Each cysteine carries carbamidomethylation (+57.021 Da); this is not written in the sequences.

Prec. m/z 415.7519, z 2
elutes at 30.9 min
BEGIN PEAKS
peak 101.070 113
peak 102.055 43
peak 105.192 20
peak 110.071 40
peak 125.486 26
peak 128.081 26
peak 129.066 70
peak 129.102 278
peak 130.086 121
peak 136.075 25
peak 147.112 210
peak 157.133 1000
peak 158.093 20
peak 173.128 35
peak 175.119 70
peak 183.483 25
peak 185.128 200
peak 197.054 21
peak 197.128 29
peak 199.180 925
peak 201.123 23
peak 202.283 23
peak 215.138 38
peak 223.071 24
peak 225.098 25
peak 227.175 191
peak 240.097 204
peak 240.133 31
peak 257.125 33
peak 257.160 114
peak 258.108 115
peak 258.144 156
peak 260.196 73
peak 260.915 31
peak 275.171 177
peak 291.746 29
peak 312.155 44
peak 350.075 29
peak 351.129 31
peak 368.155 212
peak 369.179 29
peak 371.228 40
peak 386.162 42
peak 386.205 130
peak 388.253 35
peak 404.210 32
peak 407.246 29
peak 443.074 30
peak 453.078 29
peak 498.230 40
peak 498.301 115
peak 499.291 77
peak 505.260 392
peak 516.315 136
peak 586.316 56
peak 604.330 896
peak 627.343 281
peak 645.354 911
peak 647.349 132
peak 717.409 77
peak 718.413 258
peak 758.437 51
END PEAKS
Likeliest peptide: IIVTEQK (0.99)
Formula: C37H67N9O12 | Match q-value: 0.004
Identified fragments:
101.070  imm Q
102.055  imm E
129.102  y1-H2O
130.086  y1-NH3
147.112  y1
199.180  a2
227.175  b2
257.160  y2-H2O
258.144  y2-NH3
275.171  y2
386.205  y3-H2O
404.210  y3
505.260  y4
586.316  y5-H2O
604.330  y5
717.409  y6

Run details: This sample is of Drosophila melanogaster origin. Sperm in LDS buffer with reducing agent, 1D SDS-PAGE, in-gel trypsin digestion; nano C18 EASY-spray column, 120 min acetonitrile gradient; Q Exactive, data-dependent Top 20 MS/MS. Sample conditions: strain: w1118; material: sperm from seminal vesicles; time: 7 days old; medium: cornmeal medium. The peptides come from proteins digested with trypsin. The instrument used was Q Exactive.